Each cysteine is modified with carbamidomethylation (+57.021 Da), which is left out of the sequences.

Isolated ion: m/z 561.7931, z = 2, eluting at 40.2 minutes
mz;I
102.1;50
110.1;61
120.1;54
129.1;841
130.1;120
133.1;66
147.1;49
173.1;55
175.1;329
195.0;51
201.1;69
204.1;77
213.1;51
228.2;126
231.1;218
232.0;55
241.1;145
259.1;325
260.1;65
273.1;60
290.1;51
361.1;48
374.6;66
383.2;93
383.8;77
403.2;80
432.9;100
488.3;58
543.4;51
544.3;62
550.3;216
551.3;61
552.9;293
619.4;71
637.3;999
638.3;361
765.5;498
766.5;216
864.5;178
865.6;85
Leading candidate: EEVKSFLDR
Reliability: firm, 99%
Elemental formula: C49H79N13O17
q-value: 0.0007
Protein's organism: Mus musculus
Order not fixed by the main ion series: none
Labelled peaks:
a1: 102.1
F immonium: 120.1
y1: 175.1
a2: 231.1
b2-H2O: 241.1
b2: 259.1
y2-NH3: 273.1
y2: 290.1
y6++: 383.2
y3: 403.2
y7++: 432.9
y4: 550.3
y4 isotope: 551.3
p-H2O++: 552.9
y5-H2O: 619.4
y5: 637.3
y5 isotope: 638.3
y6: 765.5
y6 isotope: 766.5
y7: 864.5
y7 isotope: 865.6

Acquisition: Organism: Mus musculus. Enzyme: trypsin. Fragment tolerance: 0.5 m/z.